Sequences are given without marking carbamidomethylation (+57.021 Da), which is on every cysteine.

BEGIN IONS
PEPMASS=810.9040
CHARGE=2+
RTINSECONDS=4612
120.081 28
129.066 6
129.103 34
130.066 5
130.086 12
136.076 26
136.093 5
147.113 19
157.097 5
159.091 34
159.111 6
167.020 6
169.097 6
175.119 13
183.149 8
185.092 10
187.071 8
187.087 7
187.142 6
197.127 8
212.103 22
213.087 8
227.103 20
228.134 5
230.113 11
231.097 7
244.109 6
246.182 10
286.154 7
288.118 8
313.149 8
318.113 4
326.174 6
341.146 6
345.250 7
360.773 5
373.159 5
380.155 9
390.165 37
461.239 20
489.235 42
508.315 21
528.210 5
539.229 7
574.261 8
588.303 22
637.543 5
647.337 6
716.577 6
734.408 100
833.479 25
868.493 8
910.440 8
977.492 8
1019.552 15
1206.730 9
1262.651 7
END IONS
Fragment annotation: 147.113 is y1 +K; 246.182 is y2 +V; 345.250 is y3 +V; 508.315 is y4 +Y; 734.408 is y6 +PE; 833.479 is y7 +V; 1019.552 is y8 +W; 1262.651 is y10 +GW; 129.066 is b2 +GA; 230.113 is b3 +T; 129.103 is y1-H2O; 130.086 is y1-NH3; 212.103 is b3-H2O; 341.146 is b4-H2O; 187.071 is int(EG); 197.127 is int(VP); 213.087 is int(TE-H2O); 227.103 is int(PE); 231.097 is int(TE); 244.109 is int(GW); 286.154 is int(WV); 288.118 is int(TEG); 326.174 is int(VPE); 390.165 is int(PEY); 489.235 is int(VPEY); 588.303 is int(PEYVV); 136.076 is Imm-Y; 159.091 is Imm-W
Leading candidate: GATEGWWVPEYVVK (99%)
Calculated monoisotopic mass: 1619.7984 Da
Precursor error: -3.1 ppm
Backbone bonds with an ion: 10 of 13
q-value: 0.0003
Measured neutral mass: 1619.793 Da
Order not shown by the fragments: G1-A2, G5-W6, P9-E10

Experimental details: Protein cleavage by trypsin. Fragmentation was carried out by HCD, with Q Exactive as the instrument.